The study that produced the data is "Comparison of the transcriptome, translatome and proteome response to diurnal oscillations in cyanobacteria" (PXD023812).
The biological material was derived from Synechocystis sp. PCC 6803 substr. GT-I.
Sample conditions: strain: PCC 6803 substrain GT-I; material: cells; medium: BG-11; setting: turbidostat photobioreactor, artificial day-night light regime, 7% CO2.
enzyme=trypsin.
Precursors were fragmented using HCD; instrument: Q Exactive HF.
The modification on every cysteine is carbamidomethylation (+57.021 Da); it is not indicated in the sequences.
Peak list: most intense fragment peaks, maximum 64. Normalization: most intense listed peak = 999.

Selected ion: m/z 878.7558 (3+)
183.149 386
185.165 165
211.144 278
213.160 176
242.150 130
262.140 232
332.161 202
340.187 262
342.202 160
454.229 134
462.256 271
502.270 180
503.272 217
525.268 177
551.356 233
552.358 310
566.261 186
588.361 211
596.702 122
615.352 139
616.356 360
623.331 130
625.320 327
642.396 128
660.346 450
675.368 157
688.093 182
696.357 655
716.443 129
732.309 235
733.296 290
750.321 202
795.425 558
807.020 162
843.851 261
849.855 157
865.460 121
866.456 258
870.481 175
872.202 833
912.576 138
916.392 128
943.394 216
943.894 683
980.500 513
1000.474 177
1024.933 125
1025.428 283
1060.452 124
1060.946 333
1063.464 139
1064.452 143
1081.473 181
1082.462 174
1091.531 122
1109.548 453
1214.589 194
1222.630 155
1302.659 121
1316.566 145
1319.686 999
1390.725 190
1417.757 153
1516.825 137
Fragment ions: 262.14 y2 +DK, 462.26 y4 +TV, 625.32 y5 +Y, 696.36 y6 +A, 795.43 y7 +V, 866.46 y8 +A, 980.50 y9 +N, 1109.55 y10 +E, 1222.63 y11 +L, 1319.69 y12 +P, 660.35 y12^2, 1390.73 y13 +A, 750.32 b7, 1081.47 b10 +PSF, 1091.53 y10-H2O, 1302.66 y12-NH3, 732.31 b7-H2O, 733.30 b7-NH3, 916.39 b9-H2O, 1063.46 b10-H2O, 1064.45 b10-NH3, 183.15 internal-PL-CO, 211.14 internal-PL, 242.15 internal-AVA, 332.16 internal-PSF, 340.19 internal-PLE, 454.23 internal-PLEN, 525.27 internal-PLENA, 566.26 internal-PSFYA
First choice: FNSGTGWPSFYAPLENAVAYTVDK [0.99]
Modifications: none; Formula: C123H172N28O37; Monoisotopic mass: 2633.2438 Da; Error: +0.7 ppm; Matched intensity: 52%; Bonds covered: 13 of 23; Taxon: Synechocystis sp.; Neutral mass: 2633.246 Da; Residues the ladder does not order: F1-W7, P8-F10, T21-V22, D23-K24